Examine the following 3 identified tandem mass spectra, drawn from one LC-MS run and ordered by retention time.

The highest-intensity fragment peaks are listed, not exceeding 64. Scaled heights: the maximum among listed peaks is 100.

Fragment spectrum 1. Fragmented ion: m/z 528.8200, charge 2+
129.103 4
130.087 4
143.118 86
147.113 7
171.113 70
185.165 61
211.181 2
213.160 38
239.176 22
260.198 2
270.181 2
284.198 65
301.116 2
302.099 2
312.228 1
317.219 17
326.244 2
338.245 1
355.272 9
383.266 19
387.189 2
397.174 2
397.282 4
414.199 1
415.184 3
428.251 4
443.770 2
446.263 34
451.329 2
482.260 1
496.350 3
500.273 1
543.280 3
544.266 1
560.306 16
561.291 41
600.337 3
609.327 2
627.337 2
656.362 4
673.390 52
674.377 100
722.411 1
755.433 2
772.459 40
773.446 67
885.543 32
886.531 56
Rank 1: AVIVLN[Deamidated]EGIK [99%]
Explained peaks: [(129.103, "y1-H2O"), (130.087, "y1-NH3"), (143.118, "a2"), (147.113, "y1"), (171.113, "b2"), (185.165, "VI-CO internal"), (213.160, "VI internal"), (260.198, "y2"), (284.198, "b3"), (302.099, "N[Deamidated]EG internal"), (312.228, "VIV internal"), (317.219, "y3"), (326.244, "IVL internal"), (355.272, "a4"), (383.266, "b4"), (415.184, "LN[Deamidated]EG internal"), (428.251, "y4-H2O"), (443.770, "y8++"), (446.263, "y4"), (496.350, "b5"), (543.280, "y5-H2O"), (544.266, "y5-NH3"), (561.291, "y5"), (656.362, "y6-H2O"), (674.377, "y6"), (722.411, "b7-H2O"), (755.433, "y7-H2O"), (773.446, "y7"), (886.531, "y8")]

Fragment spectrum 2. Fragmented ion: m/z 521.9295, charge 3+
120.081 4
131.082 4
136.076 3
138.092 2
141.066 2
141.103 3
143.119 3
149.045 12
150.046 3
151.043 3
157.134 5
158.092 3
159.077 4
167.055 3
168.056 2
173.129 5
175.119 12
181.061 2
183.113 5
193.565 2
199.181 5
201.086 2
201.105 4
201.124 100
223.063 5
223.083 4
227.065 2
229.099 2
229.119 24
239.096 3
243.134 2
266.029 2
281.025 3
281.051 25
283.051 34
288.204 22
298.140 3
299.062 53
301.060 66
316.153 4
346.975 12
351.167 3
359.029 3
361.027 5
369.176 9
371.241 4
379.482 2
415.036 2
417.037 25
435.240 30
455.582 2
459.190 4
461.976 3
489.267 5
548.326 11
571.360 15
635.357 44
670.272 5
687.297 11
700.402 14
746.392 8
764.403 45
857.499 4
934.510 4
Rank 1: DLSAENGLESLM[Oxidation]LR [99%]
Explained peaks: [(131.082, "SA-CO internal"), (141.066, "SA-H2O internal"), (158.092, "y1-NH3"), (159.077, "SA internal"), (175.119, "y1"), (201.086, "AE internal"), (201.124, "a2"), (229.119, "b2"), (243.134, "LE internal"), (288.204, "y2"), (298.140, "b3-H2O"), (316.153, "b3"), (369.176, "b4-H2O"), (371.241, "y3-CH4SO"), (435.240, "y3"), (548.326, "y4"), (571.360, "y5-CH4SO"), (635.357, "y5"), (670.272, "b7-NH3"), (687.297, "b7"), (700.402, "y6-CH4SO"), (746.392, "y6-H2O"), (764.403, "y6"), (934.510, "y8")]

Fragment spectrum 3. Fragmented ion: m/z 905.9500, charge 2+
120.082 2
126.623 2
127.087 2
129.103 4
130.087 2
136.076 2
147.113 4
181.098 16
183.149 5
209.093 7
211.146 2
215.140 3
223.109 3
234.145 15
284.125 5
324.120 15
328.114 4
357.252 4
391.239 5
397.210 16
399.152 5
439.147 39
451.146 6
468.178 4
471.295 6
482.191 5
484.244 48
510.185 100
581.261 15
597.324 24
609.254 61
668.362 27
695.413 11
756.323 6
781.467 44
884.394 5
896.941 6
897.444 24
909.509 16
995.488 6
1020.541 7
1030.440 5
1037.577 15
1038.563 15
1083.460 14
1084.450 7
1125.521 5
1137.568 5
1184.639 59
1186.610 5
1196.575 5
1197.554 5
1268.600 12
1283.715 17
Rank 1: [Acetyl]-SPDDAVFQQIALSYSK [99%]
Explained peaks: [(120.082, "Imm-F"), (129.103, "y1-H2O"), (130.087, "y1-NH3"), (136.076, "Imm-Y"), (147.113, "y1"), (209.093, "b2-H2O"), (234.145, "y2"), (324.120, "b3-H2O"), (328.114, "PDD internal"), (397.210, "y3"), (399.152, "PDDA internal"), (439.147, "b4-H2O"), (484.244, "y4"), (510.185, "b5-H2O"), (597.324, "y5"), (609.254, "b6-H2O"), (668.362, "y6"), (756.323, "b7-H2O"), (884.394, "b8-H2O"), (896.941, "precursor-H2O++"), (897.444, "precursor-NH3++"), (909.509, "y8"), (1020.541, "y9-NH3"), (1030.440, "b9"), (1037.577, "y9"), (1125.521, "b10-H2O"), (1184.639, "y10"), (1196.575, "b11-H2O"), (1197.554, "b11-NH3"), (1283.715, "y11")]

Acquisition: The sample was prepared from Homo sapiens. Proteins were proteolysed with trypsin. The technique used to fragment the peptides was HCD.